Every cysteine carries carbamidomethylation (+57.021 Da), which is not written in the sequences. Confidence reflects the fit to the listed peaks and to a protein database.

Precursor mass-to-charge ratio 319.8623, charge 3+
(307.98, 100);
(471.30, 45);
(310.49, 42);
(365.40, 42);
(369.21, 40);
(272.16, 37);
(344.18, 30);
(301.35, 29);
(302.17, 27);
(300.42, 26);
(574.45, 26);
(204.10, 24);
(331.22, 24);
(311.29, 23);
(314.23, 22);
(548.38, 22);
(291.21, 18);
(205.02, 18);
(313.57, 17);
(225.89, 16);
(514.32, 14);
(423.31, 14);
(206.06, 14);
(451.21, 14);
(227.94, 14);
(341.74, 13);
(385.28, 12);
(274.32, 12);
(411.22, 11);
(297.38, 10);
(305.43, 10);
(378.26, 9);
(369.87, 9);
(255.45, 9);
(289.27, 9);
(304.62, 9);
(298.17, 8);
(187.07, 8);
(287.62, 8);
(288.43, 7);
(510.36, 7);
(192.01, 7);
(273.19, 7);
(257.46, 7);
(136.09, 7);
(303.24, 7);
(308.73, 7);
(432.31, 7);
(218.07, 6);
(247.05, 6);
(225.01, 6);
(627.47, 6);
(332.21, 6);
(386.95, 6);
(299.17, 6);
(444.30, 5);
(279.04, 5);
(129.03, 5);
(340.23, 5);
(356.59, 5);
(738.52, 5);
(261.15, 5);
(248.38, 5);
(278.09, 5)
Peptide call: GTIEILGVR
Assignment confidence: 70%
Observed mass: 956.565 Da
Fragment ions: 272.16 b3 | 274.32 y2 | 305.43 b6-H2O^2 | 331.22 y3 | 344.18 y6^2 | 444.30 y4 | 451.21 y8^2 | 514.32 b5 | 627.47 b6

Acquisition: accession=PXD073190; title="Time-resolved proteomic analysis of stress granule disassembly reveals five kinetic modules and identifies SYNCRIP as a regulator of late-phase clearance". Derived from Homo sapiens. The sample: strain: HEK293T; material: stress granule cores (cells); genotype: Halo-FLAG-G3BP1 expression; treatment: sodium arsenite stress then recovery, VL1 UV crosslinking; dose: 300 µM arsenite, 30 min; extract: anti-FLAG immunoprecipitation of G3BP1-proximal proteins. Peptides were generated by digestion with trypsin. Instrument: LTQ Orbitrap (fragmentation by CID). The fragment scans are low resolution (about ±0.5 m/z).